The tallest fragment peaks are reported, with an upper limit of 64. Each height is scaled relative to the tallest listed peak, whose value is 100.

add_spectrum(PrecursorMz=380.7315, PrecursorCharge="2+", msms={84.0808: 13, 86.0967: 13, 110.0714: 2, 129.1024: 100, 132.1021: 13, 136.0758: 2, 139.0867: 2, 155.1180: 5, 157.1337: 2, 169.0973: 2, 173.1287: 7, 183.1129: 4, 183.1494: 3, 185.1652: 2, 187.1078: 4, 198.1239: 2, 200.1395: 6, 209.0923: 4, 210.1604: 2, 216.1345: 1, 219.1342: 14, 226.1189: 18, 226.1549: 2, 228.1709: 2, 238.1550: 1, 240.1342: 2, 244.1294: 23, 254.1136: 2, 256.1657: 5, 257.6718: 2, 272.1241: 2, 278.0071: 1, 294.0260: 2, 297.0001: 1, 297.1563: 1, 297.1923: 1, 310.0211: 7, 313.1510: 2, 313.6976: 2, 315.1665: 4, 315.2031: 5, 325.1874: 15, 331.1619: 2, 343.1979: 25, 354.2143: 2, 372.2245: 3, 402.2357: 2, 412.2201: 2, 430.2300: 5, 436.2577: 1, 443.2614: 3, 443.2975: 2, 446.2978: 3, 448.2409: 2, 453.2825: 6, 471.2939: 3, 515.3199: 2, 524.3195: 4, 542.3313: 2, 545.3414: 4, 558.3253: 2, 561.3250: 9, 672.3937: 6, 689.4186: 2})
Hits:
  AKDKVSL - very high
Modifications: none
Chemical formula: C33H61N9O11
Precursor error: -0.8 ppm
Matched intensity: 35%
Backbone bonds with an ion: 6 of 6
Neutral mass: 759.448 Da
Termini: one end was not made by the enzyme
Stretches of unproven order: none
Assigned peaks: immonium K-NH3 = 84.0808 | immonium L/I = 86.0967 | y1 = 132.1021 | b2-NH3 = 183.1129 | b2 = 200.1395 | y2 = 219.1342 | b3-H2O = 297.1563 | int. KVS-H2O = 297.1923 | b3 = 315.1665 | int. KVS = 315.2031 | int. DKV = 343.1979 | int. KDK = 372.2245 | int. DKVS = 430.2300 | b4 = 443.2614 | y4 = 446.2978 | int. KDKV = 471.2939 | b5-H2O = 524.3195 | b5 = 542.3313 | y5 = 561.3250 | y6-NH3 = 672.3937 | y6 = 689.4186

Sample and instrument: Derived from Caenorhabditis elegans. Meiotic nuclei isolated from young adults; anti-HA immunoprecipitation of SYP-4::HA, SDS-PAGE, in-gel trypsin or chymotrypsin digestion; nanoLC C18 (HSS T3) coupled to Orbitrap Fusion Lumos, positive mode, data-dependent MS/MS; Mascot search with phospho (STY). Recorded for this sample: strain: syp-4::ha(ie29); gfp::cosa-1(meIs8); genotype: HA-tagged SYP-4, GFP-tagged COSA-1; material: meiotic nuclei from germline; time: young adult (48 hours after L1); medium: peptone-enriched nematode growth medium with E. coli OP50; treatment: bait: anti-HA antibody (SYP-4::HA); extract: anti-HA immunoprecipitation, in-gel digestion. Cleaved with chymotrypsin.